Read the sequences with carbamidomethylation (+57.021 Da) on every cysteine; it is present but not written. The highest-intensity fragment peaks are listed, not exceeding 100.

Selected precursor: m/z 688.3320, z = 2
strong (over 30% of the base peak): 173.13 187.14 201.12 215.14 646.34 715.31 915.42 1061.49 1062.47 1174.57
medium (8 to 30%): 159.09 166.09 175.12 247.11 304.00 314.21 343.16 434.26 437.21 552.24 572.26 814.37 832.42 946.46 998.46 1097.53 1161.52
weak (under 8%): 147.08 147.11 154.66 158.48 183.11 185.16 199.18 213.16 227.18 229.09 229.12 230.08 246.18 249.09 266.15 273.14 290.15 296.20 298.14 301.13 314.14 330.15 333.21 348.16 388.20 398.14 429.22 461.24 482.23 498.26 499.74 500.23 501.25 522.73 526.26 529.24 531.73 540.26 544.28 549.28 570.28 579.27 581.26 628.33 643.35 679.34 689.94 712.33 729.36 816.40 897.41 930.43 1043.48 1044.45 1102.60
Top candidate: TLVM[+15.9949]TVYDFDR [99%]
Mods: oxidation on M4 | Chemical formula: C61H94N14O20S | Precursor mass error: +0.4 ppm | Cleavages seen: 9 of 10 | Neutral mass: 1374.649 Da | Stretches of unproven order: T1-L2
Ion assignments: a2 at 187.14, y7 at 915.42, b2 at 215.14, y5 at 715.31, y8-CH4SO at 998.46, y6 at 814.37, y9-CH4SO at 1097.53, b3 at 314.21, y9 at 1161.52, y1 at 175.12, y3 at 437.21, y9-H2O++ at 572.26, y4 at 552.24, y8-H2O++ at 522.73, y8-H2O at 1044.45, y9++ at 581.26, precursor-H2O++ at 679.34, internal-VM[+15.9949]T at 348.16, y7-H2O at 897.41, b6-H2O at 643.35, internal-VM[+15.9949]T-H2O at 330.15, b3-H2O at 296.20, b5-H2O at 544.28, y8++ at 531.73, y2 at 290.15, b4 at 461.24, y8-CH4SO++ at 499.74

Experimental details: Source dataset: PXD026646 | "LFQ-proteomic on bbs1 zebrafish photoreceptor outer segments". Sample organism: Danio rerio. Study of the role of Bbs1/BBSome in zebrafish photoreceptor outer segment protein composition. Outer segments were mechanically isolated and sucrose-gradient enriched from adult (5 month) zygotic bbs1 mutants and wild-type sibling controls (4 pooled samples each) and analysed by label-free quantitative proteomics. Sample details: material: photoreceptor outer segments (retina); genotype: wild type sibling; time: adult, 5 months; extract: sucrose gradient enriched outer segments. Digestion was done with trypsin. Instrument: Q Exactive HF, HCD.